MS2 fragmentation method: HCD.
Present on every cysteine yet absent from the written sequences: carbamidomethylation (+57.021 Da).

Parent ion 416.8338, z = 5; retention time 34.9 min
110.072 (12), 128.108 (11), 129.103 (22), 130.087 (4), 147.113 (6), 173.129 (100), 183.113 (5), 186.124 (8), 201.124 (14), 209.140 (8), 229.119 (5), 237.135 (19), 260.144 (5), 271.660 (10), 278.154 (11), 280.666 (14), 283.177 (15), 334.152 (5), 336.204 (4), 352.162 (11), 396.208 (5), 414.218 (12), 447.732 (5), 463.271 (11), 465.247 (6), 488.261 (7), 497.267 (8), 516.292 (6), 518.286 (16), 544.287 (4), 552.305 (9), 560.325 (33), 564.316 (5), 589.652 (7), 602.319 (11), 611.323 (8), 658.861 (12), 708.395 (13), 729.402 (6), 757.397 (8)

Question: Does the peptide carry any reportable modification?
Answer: No.

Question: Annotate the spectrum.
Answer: 173.129 -> a2, 560.325 -> y5, 129.103 -> y1-H2O, 237.135 -> internal-VH, 518.286 -> y15³⁺, 283.177 -> internal-PGK, 280.666 -> y5²⁺, 201.124 -> b2, 708.395 -> y14²⁺, 110.072 -> immonium H, 658.861 -> y13²⁺, 414.218 -> internal-PGKM, 352.162 -> internal-DVH, 463.271 -> y4, 278.154 -> y2, 552.305 -> y11²⁺, 186.124 -> internal-GK, 209.140 -> internal-VH-CO, 589.652 -> y17³⁺, 729.402 -> y7-NH3, 465.247 -> internal-LDVH, 147.113 -> y1, 260.144 -> y2-H2O, 183.113 -> b2-H2O, 229.119 -> internal-LD, 336.204 -> internal-VHV, 130.087 -> y1-NH3

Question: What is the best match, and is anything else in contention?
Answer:
1. SILDVHVNVGGRSSVPGKMK: 99%